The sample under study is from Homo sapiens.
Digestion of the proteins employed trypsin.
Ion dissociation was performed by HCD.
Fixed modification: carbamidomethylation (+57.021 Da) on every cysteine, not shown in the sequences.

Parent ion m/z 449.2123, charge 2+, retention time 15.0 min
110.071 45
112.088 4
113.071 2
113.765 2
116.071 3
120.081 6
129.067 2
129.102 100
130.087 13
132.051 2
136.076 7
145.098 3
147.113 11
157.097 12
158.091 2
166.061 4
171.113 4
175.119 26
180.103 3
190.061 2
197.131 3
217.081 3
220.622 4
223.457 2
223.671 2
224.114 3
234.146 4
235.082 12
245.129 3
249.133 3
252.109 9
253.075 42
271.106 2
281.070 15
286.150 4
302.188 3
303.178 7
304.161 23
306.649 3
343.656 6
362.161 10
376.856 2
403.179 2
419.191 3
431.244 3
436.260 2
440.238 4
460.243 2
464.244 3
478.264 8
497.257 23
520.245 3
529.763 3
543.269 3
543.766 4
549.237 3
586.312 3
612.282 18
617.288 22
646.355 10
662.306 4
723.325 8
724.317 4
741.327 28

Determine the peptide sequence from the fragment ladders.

Taking the precursor at m/z 449.2123 with its charge of 2+, we get a neutral mass of 896.410 Da.

y ladder as read from the C-terminus, with water plus a proton (19.018) as the base:
y1 175.119: +156.101 = R
y2 303.178: +128.059 = Q
y3 440.238: +137.060 = H
y4 497.257: +57.019 = G
y5 612.282: +115.025 = D
y6 741.327: +129.045 = E
What remains between the final y ion and the whole peptide (MH+)? 156.09 = possibly R, or G + V

What the steps support is {156.09}EDGHQR; they leave the rest open.

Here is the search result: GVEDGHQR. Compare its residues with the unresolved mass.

156.09 Da is GV, whose residues add up to 156.090.
Its calculated mass is 896.410 Da, and the precursor gives 896.410.

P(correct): 0.99
Fragment matches: 110.071 immonium H | 112.088 immonium R-NH3 | 129.102 a2 | 157.097 b2 | 158.091 y1-NH3 | 175.119 y1 | 249.133 y4++ | 286.150 y2-NH3 | 303.178 y2 | 306.649 y5++ | 362.161 b7++ | 440.238 y3 | 497.257 y4 | 612.282 y5 | 723.325 y6-H2O | 741.327 y6